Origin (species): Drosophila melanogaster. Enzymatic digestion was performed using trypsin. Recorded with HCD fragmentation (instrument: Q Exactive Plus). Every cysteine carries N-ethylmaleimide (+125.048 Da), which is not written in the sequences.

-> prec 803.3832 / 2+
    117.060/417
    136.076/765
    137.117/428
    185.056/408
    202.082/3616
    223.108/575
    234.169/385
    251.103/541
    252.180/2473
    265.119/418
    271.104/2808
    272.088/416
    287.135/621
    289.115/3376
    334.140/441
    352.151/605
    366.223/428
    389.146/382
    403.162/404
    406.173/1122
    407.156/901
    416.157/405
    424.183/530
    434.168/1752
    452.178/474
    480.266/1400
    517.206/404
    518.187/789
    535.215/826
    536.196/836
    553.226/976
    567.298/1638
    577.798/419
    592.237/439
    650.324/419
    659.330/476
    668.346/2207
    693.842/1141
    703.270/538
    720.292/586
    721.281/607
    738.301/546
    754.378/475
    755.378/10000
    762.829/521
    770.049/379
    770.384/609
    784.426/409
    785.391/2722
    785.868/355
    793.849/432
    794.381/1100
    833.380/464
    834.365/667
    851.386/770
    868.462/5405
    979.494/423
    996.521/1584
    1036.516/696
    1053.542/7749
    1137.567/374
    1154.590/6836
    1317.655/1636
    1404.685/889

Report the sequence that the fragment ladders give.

Precursor at m/z 803.3832 and 2+, hence neutral mass 1604.752 Da.

y ladder, starting at 19.018 for water plus a proton, read from the C-terminus:
y ion 252.180: +233.162 = a stretch that the mass alone does not identify
y ion 366.223: +114.043 = N
y ion 480.266: +114.043 = tentatively N, or G + G
y ion 567.298: +87.032 = S
y ion 668.346: +101.048 = T
y ion 755.378: +87.032 = S
y ion 868.462: +113.084 = L/I
y ion 996.521: +128.059 = Q
y ion 1053.542: +57.021 = G
y ion 1154.590: +101.048 = T
y ion 1317.655: +163.065 = Y
y ion 1404.685: +87.030 = S
From the final y ion to the full peptide (MH+): 201.07 = tentatively N + S, order unknown

b ions: N-terminus first, starting mass one proton (1.007):
b2 202.082: +201.075 = tentatively N + S, order unknown
b3 289.115: +87.033 = S
b4 452.178: +163.063 = Y
b5 553.226: +101.048 = T
b7 738.301: +185.075 = tentatively A + N, or G + Q, order unknown
b8 851.386: +113.085 = L/I

Putting the steps together: [201.075]SYTGQLSTS[114.043]N[233.162]. This is not a full sequence. I and L are not distinguished.

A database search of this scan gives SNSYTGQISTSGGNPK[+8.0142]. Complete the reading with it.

Gap 201.075 -> SN (201.075)
Gap 114.043 -> GG (114.043)
Gap 233.162 -> PK[+8.0142] (233.162)
Peptide mass: 1604.752 Da (calculated).

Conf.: 99%
Assignments: [(136.076, "imm Y"), (137.117, "y1-H2O"), (185.056, "b2-NH3"), (202.082, "b2"), (223.108, "internal-SY-CO"), (234.169, "y2-H2O"), (251.103, "internal-SY"), (252.180, "y2"), (265.119, "internal-YT"), (271.104, "b3-H2O"), (272.088, "b3-NH3"), (287.135, "internal-TGQ"), (289.115, "b3"), (334.140, "internal-SYT-H2O"), (352.151, "internal-SYT"), (366.223, "y3"), (424.183, "a4"), (434.168, "b4-H2O"), (452.178, "b4"), (480.266, "y5"), (535.215, "b5-H2O"), (536.196, "b5-NH3"), (553.226, "b5"), (567.298, "y6"), (577.798, "y12++"), (592.237, "b6-H2O"), (659.330, "y13++"), (668.346, "y7"), (693.842, "y14-H2O++"), (720.292, "b7-H2O"), (721.281, "b7-NH3"), (738.301, "b7"), (755.378, "y8"), (794.381, "precursor-H2O++"), (833.380, "b8-H2O"), (834.365, "b8-NH3"), (851.386, "b8"), (868.462, "y9"), (979.494, "y10-NH3"), (996.521, "y10"), (1036.516, "y11-NH3"), (1053.542, "y11"), (1137.567, "y12-NH3"), (1154.590, "y12"), (1317.655, "y13"), (1404.685, "y14")]